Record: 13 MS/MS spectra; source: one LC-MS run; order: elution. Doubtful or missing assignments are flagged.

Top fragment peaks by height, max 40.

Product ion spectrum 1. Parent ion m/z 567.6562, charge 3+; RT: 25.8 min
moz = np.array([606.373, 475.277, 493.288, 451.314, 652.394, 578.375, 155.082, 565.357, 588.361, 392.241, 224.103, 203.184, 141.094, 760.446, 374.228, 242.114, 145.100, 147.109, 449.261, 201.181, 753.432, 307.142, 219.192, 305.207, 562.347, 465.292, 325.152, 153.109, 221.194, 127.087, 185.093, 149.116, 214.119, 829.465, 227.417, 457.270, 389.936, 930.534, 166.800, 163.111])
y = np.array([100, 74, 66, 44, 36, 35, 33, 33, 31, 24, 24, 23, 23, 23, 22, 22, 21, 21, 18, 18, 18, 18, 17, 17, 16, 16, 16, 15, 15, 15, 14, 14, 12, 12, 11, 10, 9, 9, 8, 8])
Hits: {"(itraq8)-STLPGSTTSNK(itraq8)": "98%"}
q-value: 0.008; Stretches of unproven order: P4-G5, S6-T7
Labelled peaks: {"y1": 451.314, "y2": 565.357, "y3": 652.394, "y4": 753.432, "b1": 392.241, "b2": 493.288, "b3": 606.373, "b5": 760.446, "b2-H2O": 475.277, "b3-H2O": 588.361, "b6-H2O": 829.465, "a2": 465.292, "a3": 578.375, "internal PG-CO": 127.087, "internal PG": 155.082, "cleaved tag": 305.207}

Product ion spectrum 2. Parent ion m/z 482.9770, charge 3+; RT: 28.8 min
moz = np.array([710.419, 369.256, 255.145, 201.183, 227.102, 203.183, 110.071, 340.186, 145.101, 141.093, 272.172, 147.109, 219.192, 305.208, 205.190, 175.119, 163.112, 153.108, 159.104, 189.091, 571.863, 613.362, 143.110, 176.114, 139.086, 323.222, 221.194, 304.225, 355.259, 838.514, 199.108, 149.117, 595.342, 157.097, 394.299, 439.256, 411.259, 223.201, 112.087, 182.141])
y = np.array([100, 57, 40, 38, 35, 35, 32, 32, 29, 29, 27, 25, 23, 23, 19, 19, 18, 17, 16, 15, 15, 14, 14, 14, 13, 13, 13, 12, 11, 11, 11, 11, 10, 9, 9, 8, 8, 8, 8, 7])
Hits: {"(itraq8)-K(itraq8)PEIVPR": "60%", "other": "40%"}
Labelled peaks: {"y1": 175.119, "y2": 272.172, "y5": 613.362, "y6": 710.419, "b1++": 369.256, "y2-NH3": 255.145, "internal PEI": 340.186, "internal PEIV": 439.256, "immonium R-NH3": 112.087}

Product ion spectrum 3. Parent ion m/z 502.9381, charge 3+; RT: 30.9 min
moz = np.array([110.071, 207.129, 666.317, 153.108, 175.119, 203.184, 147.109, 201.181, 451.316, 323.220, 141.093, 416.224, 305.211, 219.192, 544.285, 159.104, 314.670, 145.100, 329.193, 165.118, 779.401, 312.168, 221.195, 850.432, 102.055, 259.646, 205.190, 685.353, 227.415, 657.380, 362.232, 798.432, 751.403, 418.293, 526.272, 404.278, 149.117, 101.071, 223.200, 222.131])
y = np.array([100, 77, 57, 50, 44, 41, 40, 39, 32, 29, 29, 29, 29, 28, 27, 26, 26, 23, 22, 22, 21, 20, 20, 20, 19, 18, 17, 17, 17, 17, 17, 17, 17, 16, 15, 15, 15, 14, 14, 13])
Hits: {"(itraq8)-SC(cam)GGLALQSPGR": "95%"}
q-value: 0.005; Stretches of unproven order: S1-G4, P10-G11
Labelled peaks: {"y1": 175.119, "y3": 329.193, "y4": 416.224, "y5": 544.285, "b4": 666.317, "b5": 779.401, "b6": 850.432, "y3-NH3": 312.168, "y5-H2O": 526.272, "a5": 751.403, "immonium Q": 101.071, "cleaved tag": 305.211}

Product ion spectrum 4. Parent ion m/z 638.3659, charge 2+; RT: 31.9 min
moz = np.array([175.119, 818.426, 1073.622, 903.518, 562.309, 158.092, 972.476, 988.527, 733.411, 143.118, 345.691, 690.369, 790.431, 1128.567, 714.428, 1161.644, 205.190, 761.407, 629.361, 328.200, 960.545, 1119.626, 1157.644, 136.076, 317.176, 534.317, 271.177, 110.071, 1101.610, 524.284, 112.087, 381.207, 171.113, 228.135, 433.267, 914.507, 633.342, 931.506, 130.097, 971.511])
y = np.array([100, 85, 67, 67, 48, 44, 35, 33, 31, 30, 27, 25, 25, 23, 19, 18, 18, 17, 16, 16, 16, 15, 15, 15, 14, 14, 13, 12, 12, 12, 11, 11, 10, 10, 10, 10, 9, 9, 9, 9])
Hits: unassigned

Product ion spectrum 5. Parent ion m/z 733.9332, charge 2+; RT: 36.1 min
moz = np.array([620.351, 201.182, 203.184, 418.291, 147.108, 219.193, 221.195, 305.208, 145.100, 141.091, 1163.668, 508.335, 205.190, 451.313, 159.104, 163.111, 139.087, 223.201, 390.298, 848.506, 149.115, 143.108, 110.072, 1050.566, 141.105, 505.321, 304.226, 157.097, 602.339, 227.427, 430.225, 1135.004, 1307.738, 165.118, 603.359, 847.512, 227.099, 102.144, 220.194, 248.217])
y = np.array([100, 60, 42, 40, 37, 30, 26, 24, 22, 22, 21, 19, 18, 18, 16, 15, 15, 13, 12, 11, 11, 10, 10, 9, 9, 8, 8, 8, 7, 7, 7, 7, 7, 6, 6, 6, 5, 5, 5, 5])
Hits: {"(itraq8)-LSDIPEGK(itraq8)": "65%", "other": "35%"}
Labelled peaks: {"y1": 451.313, "y2": 508.335, "y5": 847.512, "b1": 418.291, "b2": 505.321, "b3": 620.351, "b3-H2O": 602.339, "a1": 390.298, "cleaved tag": 305.208}

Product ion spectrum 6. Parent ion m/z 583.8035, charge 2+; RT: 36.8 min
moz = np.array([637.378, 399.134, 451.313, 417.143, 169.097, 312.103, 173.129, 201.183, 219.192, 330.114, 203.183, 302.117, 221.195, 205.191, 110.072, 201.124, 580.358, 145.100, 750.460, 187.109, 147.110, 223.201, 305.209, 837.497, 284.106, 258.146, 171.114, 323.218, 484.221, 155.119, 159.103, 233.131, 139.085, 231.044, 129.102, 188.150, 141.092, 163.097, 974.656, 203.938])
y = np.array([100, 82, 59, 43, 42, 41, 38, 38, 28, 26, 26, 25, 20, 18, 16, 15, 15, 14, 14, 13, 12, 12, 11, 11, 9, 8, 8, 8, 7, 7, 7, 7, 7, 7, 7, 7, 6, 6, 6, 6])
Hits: {"(ac)-MDQVAEK(itraq8)": "30%", "other": "70%"}
Labelled peaks: {"y1": 451.313, "y2": 580.358, "y4": 750.460, "b3": 417.143, "b3-H2O": 399.134}

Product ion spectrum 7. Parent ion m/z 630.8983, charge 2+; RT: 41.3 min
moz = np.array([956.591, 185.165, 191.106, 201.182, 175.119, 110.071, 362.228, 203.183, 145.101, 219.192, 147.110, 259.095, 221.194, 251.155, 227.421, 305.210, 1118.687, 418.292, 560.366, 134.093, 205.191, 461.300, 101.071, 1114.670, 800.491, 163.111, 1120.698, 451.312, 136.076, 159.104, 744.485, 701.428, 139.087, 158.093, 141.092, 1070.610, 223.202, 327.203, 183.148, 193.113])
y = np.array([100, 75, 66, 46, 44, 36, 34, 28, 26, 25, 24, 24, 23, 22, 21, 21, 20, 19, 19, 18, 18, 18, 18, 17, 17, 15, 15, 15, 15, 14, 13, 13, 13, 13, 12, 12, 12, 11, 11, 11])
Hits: {"(itraq8)-GVVALQTLR": "70%", "other": "30%"}
Labelled peaks: {"y1": 175.119, "y6": 701.428, "y7": 800.491, "b1": 362.228, "b2": 461.300, "b3": 560.366, "b5": 744.485, "y1-NH3": 158.093, "immonium Q": 101.071, "cleaved tag": 305.210}

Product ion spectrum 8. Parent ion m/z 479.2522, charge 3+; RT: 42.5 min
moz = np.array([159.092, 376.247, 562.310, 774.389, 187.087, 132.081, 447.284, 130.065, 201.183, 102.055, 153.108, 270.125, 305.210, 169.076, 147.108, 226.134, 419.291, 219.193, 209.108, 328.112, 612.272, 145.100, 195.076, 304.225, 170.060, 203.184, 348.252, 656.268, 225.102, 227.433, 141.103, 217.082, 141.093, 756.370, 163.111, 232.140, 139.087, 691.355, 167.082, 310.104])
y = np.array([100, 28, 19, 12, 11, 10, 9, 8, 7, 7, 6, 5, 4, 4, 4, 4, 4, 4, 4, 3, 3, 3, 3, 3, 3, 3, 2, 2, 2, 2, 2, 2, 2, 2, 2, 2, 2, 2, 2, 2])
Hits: unknown

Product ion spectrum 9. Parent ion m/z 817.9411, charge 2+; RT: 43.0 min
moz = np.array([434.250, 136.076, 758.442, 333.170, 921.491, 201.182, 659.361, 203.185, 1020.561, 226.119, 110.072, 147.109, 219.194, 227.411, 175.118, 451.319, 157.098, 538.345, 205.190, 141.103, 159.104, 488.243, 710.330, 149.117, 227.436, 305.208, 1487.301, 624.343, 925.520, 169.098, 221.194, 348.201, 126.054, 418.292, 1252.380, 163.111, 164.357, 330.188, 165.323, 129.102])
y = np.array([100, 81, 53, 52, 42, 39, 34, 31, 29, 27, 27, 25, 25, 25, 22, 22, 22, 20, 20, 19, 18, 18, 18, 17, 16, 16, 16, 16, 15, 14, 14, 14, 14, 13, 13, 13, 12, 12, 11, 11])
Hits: no reliable match

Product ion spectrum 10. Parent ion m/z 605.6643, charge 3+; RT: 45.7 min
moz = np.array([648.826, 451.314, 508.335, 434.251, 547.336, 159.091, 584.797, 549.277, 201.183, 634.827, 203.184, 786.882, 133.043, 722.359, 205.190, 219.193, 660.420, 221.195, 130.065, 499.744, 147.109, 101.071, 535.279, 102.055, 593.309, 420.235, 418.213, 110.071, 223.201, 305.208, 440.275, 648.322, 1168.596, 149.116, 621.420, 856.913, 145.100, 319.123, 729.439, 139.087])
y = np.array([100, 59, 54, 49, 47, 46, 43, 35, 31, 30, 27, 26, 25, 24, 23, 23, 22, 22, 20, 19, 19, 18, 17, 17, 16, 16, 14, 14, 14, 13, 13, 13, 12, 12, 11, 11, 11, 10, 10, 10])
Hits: {"(itraq8)-ELIC(cam)WGDSVK(itraq8)": "35%", "other": "65%"}
Labelled peaks: {"y1": 451.314, "y8++": 634.827, "b1": 434.251, "b2": 547.336, "b3": 660.420, "immonium E": 102.055, "immonium C(cam)": 133.043, "immonium W": 159.091, "cleaved tag": 305.208}

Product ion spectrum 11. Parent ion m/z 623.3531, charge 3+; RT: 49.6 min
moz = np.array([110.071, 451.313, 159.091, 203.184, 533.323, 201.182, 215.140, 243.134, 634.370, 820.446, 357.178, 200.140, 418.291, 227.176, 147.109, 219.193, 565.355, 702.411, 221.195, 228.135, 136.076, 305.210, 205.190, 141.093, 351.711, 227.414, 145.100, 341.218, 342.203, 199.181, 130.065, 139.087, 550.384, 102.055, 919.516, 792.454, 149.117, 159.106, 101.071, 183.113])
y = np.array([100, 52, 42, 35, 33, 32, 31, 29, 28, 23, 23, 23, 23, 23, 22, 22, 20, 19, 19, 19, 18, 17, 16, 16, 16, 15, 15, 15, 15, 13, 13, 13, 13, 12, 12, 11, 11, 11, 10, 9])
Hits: {"(itraq8)-LDTWVFDHVK(itraq8)": "95%"}
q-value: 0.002; Stretches of unproven order: F6-H8
Labelled peaks: {"y1": 451.313, "y2": 550.384, "b1": 418.291, "b2": 533.323, "b3": 634.370, "b4": 820.446, "b5": 919.516, "a4": 792.454, "immonium H": 110.071, "immonium W": 159.091, "cleaved tag": 305.210}

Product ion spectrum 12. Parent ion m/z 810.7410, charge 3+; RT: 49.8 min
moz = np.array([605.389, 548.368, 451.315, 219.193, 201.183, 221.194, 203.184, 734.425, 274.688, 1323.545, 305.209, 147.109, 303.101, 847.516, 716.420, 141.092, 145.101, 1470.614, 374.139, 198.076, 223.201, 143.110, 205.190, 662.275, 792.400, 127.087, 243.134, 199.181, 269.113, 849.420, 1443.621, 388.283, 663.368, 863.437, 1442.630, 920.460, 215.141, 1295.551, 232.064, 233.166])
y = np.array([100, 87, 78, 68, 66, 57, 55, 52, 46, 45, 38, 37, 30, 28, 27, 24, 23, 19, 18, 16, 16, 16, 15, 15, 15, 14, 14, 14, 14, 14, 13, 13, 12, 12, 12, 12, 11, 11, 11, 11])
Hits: no confident match

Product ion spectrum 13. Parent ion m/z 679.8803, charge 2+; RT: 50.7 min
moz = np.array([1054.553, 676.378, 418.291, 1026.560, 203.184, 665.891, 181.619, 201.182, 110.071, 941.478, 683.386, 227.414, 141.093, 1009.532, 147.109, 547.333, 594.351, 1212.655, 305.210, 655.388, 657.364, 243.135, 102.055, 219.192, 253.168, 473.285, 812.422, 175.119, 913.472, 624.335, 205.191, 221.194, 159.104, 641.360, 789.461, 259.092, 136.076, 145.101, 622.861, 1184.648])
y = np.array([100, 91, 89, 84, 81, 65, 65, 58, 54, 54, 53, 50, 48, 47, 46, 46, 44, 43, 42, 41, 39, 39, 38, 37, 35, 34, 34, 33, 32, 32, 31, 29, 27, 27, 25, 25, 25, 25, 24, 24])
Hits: {"(itraq8)-IEELPNPSR": "65%", "other": "35%"}
Labelled peaks: {"y1": 175.119, "y6": 683.386, "y7": 812.422, "y8": 941.478, "b1": 418.291, "b2": 547.333, "b3": 676.378, "b4": 789.461, "b8": 1184.648, "immonium E": 102.055, "cleaved tag": 305.210}

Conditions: The sample was prepared from Capra hircus. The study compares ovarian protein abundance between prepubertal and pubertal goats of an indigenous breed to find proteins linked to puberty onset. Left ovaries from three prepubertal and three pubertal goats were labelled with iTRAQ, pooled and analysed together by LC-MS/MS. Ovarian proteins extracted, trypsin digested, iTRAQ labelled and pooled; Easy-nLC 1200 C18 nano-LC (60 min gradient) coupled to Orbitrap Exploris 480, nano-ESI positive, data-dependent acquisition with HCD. The sample: strain: Anhui white goat; material: ovary; itraq mix: prepubertal and pubertal ovaries. Protease used: trypsin.